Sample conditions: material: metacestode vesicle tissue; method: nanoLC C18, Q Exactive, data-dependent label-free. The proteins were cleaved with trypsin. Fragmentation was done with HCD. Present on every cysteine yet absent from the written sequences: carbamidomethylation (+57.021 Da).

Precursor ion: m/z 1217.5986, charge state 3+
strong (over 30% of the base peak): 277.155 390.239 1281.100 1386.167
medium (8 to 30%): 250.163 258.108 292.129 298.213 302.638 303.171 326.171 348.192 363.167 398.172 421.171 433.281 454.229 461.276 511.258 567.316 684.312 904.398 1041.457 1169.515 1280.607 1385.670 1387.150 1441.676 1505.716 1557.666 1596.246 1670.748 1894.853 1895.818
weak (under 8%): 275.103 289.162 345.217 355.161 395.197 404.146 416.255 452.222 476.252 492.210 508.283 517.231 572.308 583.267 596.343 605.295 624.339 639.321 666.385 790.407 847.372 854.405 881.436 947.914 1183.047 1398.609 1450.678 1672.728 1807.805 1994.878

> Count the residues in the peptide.
31 residues long.

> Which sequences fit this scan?
  YLLAYQEPIPVEQLVSHICDIQHGYTMYGGR (prob. 99%)

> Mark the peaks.
277.155 b2, 1281.100 y22^2 13C, 390.239 b3, 1386.167 y24^2 13C, 904.398 y8, 1280.607 y22^2, 292.129 int(YQ), 461.276 b4, 1385.670 y24^2, 348.192 int(LAY), 1041.457 y9, 1894.853 y16, 258.108 int(QE), 298.213 int(LLA), 454.229 int(PVEQ), 326.171 int(PVE), 1557.666 y13, 421.171 int(YQE), 567.316 int(PVEQL), 684.312 y6, 1169.515 y10, 363.167 int(AYQ), 433.281 a4, 1670.748 y14, 1441.676 y25-NH3^2, 1505.716 y26-NH3^2, 492.210 int(AYQE), 666.385 int(PVEQLV), 452.222 y4, 1807.805 y15, 289.162 y3, 596.343 a5, 583.267 y5, 947.914 y16^2, 624.339 b5, 847.372 y7, 355.161 int(QEP), 476.252 int(LAYQ), 881.436 b7